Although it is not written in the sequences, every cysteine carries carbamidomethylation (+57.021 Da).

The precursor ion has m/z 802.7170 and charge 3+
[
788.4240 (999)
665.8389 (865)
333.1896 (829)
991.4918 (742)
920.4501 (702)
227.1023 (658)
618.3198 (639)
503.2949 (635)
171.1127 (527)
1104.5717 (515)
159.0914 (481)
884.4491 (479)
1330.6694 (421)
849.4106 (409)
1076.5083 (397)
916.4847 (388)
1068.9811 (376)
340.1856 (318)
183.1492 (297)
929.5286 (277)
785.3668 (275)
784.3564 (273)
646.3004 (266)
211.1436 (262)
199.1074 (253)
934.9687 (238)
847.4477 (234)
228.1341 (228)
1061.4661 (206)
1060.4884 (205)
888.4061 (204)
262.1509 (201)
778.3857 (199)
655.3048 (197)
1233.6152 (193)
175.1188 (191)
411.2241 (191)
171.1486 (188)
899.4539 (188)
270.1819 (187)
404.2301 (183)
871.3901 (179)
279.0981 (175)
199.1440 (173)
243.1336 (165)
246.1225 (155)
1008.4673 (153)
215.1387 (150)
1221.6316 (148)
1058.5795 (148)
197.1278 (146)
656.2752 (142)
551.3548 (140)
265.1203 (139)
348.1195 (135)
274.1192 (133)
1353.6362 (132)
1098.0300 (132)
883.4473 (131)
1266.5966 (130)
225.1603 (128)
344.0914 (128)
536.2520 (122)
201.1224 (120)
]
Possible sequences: {"GLVPLAGSNDESW[+3.9949]CQGLDGLASR": 0.90}
Modified residues: oxidation to kynurenine on W13
Molecular formula: C100H160N30O37S
Cleavages seen: 13 of 22
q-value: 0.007
Observed mass: 2405.129 Da
Residues whose order the peaks leave open: G1-L2, P4-A6, G7-E11, G16-L17, G19-L20
Matched peaks: immonium W 159.0914; b2 171.1127; y1 175.1188; y2 262.1509; b3 270.1819; y3 333.1896; y5 503.2949; b6 551.3548; y6 618.3198; y8 788.4240; y9-NH3 899.4539; y9 916.4847; y20++ 1068.9811; y10 1076.5083; y11 1266.5966; y12 1353.6362

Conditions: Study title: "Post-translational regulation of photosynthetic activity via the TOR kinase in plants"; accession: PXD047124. Species sampled: Nicotiana benthamiana. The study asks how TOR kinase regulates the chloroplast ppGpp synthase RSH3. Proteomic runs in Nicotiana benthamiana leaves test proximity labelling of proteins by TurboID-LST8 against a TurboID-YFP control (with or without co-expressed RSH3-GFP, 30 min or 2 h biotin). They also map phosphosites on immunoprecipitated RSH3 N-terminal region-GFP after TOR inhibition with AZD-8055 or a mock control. Recorded for this sample: material: leaf; treatment: biotin labelling; time: 2 h; extract: streptavidin enrichment of biotinylated proteins. The digestion used trypsin. Setup: Q Exactive, HCD.